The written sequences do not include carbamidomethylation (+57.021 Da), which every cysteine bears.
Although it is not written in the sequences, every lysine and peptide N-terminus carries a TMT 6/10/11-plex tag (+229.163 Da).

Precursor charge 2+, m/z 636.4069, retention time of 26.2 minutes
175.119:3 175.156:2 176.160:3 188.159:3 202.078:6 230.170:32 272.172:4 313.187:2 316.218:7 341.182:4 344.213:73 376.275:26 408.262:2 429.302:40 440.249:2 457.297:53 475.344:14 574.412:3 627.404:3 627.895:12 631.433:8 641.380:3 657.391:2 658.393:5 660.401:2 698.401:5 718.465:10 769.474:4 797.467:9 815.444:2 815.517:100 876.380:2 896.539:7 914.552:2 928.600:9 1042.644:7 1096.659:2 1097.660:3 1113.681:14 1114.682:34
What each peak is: y1 +K (376.275), y2 +V (475.344), y3 +V (574.412), y4 +G (631.433), y4++ (316.218), y5 +S (718.465), y6 +P (815.517), y6++ (408.262), y7 +I (928.600), b1 +N (344.213), b2 +I (457.297), b4 +PS (641.380), b5 +G (698.401), b6 +V (797.467), b7 +V (896.539), a2 (429.302), a6 (769.474), parent-H2O++ (627.404), parent-NH3++ (627.895), internal PSGV (341.182), internal PSGVV (440.249), whole tag (230.170)
Suggested sequence: NIPSGVVK (prob. 99%)
Elemental formula: C52[13C]8H104N12[15N]2O15; Theoretical neutral mass: 1270.8015 Da; Precursor mass error: -1.7 ppm; Cleavages seen: 7 of 7; Measured neutral mass: 1270.799 Da; Order not shown by the fragments: none

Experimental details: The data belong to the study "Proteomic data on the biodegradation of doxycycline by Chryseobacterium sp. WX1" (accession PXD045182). Source organism: Chryseobacterium sp. P567. Sample details: strain: WX1; material: cells; time: 24 h; medium: doxycycline degradation medium. Enzymatic digestion was performed using trypsin. Instrument used: Orbitrap Exploris 480. Fragmentation used: HCD.